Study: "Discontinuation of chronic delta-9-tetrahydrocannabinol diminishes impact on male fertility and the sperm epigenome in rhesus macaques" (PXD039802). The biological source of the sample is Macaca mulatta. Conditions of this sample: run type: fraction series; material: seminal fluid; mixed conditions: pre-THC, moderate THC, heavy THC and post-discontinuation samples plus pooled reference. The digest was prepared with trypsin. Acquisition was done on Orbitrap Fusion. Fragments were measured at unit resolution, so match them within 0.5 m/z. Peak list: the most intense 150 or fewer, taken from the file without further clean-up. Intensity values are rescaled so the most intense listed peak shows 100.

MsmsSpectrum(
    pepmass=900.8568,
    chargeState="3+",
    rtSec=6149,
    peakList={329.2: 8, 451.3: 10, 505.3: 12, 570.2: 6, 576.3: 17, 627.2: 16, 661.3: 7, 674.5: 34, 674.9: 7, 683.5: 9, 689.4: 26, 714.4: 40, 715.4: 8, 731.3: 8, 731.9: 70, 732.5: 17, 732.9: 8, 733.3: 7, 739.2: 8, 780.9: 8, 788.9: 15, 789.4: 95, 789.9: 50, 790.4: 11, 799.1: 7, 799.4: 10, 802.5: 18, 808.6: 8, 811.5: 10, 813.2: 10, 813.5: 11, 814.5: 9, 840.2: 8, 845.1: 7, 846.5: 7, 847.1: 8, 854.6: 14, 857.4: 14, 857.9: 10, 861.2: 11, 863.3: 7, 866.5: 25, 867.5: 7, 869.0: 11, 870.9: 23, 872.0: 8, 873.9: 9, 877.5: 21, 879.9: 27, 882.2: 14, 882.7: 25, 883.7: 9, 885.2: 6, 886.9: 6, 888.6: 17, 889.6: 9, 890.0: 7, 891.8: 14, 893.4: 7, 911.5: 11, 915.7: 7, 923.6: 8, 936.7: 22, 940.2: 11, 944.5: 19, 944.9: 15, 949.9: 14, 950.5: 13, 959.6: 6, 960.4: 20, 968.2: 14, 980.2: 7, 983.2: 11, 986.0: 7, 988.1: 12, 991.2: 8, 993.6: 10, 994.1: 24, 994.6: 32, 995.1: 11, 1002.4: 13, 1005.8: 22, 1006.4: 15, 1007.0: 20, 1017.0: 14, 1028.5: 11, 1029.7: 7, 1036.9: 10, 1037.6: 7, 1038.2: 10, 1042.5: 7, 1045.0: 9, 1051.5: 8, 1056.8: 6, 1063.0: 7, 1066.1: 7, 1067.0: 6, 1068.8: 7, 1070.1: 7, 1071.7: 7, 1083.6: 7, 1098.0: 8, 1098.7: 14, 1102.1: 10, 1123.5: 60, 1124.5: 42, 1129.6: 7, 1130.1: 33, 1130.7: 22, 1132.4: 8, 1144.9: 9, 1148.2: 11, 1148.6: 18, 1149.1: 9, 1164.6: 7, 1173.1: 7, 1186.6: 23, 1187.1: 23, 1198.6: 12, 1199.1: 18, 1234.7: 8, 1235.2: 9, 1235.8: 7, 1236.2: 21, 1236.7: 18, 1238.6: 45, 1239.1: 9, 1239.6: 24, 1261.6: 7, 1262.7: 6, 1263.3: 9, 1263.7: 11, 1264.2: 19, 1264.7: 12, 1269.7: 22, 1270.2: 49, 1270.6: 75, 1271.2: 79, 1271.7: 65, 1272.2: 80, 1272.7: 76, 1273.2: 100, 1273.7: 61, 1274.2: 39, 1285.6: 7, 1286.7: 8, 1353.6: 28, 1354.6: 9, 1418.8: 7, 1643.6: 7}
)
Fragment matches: 329.2 [y3] | 505.3 [b2] | 570.2 [y6] | 576.3 [b3] | 627.2 [y7] | 674.5 [b7++] | 689.4 [b4] | 714.4 [y8] | 715.4 [y8 13C] | 731.9 [b8++] | 789.4 [b9++] | 802.5 [b5] | 813.5 [y9] | 893.4 [y14++] | 915.7 [b6] | 944.5 [b11++] | 949.9 [y15++] | 960.4 [y10] | 994.1 [b12++] | 1037.6 [b13++] | 1063.0 [y17++] | 1066.1 [b14++] | 1098.7 [y18++] | 1102.1 [b15++] | 1123.5 [y11] | 1124.5 [y11 13C] | 1130.1 [b16++] | 1148.2 [y19++] | 1186.6 [b17++] | 1235.2 [b18++] | 1238.6 [y12] | 1264.2 [b19++] | 1353.6 [y13] | 1354.6 [y13 13C]
Matches:
#1 [TMTpro]-TVAILLK[TMTpro]DDYFVSGAGLPGR	secure
Modifications: a TMTpro tag on the N-terminus and a TMTpro tag on K7 | Error: -0.8 ppm | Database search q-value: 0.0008